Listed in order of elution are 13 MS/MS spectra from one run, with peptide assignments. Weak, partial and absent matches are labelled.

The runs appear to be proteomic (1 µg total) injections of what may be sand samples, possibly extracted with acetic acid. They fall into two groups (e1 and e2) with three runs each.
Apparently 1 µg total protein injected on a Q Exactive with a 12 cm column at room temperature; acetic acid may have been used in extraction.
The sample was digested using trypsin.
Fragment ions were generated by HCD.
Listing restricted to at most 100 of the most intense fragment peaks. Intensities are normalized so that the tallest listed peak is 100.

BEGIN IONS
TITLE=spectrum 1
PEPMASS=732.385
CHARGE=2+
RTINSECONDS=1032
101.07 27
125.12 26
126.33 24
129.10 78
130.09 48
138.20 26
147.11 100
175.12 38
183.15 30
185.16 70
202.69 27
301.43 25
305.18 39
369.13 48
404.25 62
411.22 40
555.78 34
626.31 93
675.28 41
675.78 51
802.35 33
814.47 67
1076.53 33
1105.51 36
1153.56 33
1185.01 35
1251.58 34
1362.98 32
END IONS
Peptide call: unknown

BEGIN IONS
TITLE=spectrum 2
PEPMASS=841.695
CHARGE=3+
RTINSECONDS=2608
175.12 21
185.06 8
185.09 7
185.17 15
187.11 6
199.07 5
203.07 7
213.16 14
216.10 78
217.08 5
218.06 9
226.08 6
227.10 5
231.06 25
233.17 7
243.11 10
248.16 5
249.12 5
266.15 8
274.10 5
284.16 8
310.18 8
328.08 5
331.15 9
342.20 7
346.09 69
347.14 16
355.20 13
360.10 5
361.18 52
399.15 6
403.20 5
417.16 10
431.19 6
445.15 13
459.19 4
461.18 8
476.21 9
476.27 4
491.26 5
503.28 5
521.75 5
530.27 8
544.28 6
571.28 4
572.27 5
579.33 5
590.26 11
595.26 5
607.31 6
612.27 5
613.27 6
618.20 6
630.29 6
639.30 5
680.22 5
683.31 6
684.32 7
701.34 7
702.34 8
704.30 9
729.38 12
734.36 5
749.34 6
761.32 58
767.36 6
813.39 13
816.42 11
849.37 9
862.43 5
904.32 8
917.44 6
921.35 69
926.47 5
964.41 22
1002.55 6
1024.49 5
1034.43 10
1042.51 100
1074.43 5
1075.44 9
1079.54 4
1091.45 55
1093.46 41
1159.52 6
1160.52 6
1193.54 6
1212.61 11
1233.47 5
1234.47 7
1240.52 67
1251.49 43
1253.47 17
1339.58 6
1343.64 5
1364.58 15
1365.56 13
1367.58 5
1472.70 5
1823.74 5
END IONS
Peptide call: not identified

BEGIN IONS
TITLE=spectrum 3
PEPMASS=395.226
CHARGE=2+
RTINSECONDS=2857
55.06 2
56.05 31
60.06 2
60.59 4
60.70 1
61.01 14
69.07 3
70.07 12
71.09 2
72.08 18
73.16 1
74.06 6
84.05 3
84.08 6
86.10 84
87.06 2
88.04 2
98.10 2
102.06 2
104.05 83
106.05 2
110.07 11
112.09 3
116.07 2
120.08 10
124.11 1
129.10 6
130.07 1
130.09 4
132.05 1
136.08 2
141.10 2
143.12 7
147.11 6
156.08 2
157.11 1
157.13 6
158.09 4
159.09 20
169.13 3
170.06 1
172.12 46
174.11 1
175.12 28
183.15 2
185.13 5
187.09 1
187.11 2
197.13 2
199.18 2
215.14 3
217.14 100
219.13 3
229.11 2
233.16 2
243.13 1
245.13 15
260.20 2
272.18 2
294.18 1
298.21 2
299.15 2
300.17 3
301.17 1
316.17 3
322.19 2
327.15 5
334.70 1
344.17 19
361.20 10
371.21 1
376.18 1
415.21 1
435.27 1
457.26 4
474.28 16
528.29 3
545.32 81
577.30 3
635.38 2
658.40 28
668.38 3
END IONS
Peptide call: not identified

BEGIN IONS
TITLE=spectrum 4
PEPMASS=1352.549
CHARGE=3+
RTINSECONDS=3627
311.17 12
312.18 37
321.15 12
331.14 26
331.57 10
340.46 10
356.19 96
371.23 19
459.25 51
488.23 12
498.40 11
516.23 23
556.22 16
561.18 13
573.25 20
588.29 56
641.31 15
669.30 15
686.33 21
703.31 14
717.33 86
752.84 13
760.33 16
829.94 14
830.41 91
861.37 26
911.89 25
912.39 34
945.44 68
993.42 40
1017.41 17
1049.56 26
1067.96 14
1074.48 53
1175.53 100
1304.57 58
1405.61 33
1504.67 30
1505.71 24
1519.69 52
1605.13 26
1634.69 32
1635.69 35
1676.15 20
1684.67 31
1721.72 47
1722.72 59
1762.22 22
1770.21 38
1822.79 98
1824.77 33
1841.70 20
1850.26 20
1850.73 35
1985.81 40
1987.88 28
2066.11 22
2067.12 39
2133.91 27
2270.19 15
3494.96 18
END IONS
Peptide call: unknown

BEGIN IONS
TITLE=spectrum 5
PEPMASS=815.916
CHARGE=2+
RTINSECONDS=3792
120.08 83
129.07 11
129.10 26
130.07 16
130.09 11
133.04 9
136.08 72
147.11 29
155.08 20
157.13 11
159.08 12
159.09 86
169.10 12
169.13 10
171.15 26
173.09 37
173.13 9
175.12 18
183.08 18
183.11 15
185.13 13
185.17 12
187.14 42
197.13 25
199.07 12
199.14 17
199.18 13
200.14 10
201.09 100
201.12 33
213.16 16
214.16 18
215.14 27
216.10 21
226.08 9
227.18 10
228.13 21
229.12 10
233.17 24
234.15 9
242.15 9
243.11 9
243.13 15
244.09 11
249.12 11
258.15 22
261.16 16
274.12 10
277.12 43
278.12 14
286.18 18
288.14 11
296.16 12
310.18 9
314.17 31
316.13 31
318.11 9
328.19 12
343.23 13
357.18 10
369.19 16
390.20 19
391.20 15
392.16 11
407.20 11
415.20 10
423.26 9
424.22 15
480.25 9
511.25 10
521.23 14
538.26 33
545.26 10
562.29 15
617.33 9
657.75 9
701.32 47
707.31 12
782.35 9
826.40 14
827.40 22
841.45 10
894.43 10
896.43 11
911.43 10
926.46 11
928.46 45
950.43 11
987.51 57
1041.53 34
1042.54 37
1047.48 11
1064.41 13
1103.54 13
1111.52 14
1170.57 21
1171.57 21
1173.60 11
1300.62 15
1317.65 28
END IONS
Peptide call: no peptide assigned

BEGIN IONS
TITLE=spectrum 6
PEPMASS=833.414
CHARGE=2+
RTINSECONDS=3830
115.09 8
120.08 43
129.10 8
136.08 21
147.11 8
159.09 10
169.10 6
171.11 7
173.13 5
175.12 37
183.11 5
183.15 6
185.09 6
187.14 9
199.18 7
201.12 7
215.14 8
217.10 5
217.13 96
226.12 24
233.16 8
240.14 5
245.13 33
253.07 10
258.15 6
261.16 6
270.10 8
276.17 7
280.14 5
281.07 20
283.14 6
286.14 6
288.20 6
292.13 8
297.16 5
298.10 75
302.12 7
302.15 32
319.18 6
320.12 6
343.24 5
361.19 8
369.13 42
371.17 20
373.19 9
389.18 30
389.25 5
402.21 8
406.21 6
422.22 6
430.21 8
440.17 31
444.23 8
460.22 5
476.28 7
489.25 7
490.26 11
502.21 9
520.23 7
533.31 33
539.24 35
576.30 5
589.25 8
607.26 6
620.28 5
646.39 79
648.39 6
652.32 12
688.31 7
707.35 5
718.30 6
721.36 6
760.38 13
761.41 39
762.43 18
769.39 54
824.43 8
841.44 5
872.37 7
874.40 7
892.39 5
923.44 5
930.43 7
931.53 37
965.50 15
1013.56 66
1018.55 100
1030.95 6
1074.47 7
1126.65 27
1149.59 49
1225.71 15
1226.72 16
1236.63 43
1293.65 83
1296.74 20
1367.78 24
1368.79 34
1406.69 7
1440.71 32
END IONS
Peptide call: unknown

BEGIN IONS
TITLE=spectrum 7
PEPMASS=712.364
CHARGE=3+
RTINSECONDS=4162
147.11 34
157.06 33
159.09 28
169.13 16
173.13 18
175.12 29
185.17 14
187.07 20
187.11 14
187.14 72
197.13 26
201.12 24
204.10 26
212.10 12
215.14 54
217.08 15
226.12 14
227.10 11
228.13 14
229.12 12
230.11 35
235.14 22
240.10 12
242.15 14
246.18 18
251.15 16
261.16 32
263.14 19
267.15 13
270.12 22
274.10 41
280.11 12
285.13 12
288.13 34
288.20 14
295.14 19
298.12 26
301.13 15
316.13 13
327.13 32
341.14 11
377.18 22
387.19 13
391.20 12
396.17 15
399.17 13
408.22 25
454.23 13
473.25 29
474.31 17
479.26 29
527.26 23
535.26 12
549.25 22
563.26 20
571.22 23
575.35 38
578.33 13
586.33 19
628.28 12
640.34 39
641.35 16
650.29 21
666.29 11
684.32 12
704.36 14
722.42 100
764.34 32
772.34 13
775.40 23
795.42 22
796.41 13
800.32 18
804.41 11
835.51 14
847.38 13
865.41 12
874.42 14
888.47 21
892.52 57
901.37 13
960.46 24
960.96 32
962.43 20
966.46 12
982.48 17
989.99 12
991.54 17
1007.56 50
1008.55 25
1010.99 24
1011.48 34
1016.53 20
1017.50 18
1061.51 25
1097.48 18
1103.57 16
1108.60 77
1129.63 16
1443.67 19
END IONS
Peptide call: unidentified

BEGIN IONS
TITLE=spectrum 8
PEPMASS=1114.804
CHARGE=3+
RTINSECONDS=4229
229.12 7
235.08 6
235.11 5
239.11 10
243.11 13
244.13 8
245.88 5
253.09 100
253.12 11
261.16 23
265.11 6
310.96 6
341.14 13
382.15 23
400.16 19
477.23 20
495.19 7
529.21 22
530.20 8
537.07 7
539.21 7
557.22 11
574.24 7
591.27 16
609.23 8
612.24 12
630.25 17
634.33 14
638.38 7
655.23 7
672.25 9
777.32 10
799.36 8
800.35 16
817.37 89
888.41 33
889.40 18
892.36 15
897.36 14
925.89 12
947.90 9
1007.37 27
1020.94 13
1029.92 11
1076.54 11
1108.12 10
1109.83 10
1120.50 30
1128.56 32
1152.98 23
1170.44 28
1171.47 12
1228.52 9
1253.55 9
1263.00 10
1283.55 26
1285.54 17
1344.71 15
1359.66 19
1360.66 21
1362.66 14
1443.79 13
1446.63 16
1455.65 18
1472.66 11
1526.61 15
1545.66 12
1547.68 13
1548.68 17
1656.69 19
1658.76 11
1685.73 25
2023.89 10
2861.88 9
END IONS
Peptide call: unknown

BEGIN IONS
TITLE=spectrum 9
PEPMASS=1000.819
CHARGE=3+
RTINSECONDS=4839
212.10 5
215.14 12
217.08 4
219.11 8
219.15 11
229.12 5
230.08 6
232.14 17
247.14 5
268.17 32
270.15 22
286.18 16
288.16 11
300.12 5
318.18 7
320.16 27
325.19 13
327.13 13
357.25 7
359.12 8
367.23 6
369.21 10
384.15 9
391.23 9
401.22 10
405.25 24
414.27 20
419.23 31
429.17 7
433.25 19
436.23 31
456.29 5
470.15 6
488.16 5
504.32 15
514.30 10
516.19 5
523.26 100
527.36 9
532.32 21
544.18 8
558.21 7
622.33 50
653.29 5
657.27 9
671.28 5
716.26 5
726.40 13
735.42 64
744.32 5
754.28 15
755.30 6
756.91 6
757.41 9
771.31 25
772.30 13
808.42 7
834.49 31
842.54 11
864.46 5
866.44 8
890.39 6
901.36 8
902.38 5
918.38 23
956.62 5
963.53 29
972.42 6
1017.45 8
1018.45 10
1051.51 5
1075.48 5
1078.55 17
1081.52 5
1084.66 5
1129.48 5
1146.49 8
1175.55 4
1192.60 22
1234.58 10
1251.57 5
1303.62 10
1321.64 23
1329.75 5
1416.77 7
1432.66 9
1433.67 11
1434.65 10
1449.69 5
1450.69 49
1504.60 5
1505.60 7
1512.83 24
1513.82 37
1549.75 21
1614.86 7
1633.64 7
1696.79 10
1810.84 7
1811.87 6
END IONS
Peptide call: unassigned
Several fragments fit a peptide of similar m/z: ITAFVPNDGC[Carbamidomethyl]LNFVEENDEVLVSGFGR, charge 3, m/z 1000.15; its peaks: 215.14 [b2]; 232.14 [y2]; 286.18 [b3]; 433.25 [b4]; 436.23 [y4]; 523.26 [y5]; 532.32 [b5]; 622.33 [y6]; 735.42 [y7]; 834.49 [y8]; 963.53 [y9]; 1078.55 [y10]; 1192.60 [y11]; 1321.64 [y12]; 1449.69 [b13]; 1450.69 [y13]; 1549.75 [y14]

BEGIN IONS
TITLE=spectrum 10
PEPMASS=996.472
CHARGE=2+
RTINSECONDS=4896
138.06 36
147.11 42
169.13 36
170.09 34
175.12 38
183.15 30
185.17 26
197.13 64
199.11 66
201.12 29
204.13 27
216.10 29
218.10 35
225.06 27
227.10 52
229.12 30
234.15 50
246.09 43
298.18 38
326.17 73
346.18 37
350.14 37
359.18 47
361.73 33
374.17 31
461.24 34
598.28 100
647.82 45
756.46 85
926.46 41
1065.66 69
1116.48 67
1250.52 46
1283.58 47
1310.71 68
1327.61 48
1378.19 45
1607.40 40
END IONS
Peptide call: no peptide assigned

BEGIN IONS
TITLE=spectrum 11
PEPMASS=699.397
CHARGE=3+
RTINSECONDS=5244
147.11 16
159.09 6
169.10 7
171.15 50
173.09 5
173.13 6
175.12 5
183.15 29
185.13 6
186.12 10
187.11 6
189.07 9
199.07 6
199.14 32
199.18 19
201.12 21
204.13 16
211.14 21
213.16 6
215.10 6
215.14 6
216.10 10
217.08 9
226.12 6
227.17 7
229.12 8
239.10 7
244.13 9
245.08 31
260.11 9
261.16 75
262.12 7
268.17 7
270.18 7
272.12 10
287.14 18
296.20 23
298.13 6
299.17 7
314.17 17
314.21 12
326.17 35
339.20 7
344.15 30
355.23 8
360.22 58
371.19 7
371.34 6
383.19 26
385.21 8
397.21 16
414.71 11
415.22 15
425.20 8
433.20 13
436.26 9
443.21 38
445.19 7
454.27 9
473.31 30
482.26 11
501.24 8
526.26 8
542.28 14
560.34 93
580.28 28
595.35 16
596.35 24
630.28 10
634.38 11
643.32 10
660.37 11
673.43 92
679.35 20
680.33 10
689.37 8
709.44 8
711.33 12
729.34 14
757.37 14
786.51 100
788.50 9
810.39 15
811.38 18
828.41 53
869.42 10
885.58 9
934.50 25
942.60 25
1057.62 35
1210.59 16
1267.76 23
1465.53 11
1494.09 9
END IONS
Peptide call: none found

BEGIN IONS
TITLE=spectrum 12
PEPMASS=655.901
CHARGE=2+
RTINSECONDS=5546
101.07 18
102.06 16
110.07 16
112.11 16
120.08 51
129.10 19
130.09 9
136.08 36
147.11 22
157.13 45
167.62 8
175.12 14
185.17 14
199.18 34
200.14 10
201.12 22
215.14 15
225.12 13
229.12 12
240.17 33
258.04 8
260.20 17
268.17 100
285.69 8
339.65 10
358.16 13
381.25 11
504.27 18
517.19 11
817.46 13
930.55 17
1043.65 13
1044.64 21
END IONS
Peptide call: no confident match

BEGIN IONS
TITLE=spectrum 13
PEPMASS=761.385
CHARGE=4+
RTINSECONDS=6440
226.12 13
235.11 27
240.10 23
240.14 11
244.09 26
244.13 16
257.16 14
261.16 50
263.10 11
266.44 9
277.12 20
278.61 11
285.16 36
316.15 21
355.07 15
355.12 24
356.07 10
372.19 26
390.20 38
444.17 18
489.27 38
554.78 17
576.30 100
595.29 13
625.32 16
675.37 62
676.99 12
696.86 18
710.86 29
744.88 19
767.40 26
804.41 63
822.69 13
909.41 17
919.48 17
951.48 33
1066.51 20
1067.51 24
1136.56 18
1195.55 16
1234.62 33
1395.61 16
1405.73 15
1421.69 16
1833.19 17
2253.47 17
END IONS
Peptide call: no peptide assigned
Several fragments fit a peptide of similar m/z: GNILNQHTLENWLLAEQDFEVSVENK, charge 4, m/z 760.88; its peaks: 261.16 [y2]; 285.16 [b3]; 390.20 [y3]; 489.27 [y4]; 576.30 [y5]; 675.37 [y6]; 804.41 [y7]; 951.48 [y8]; 1066.51 [y9]; 1234.62 [b11]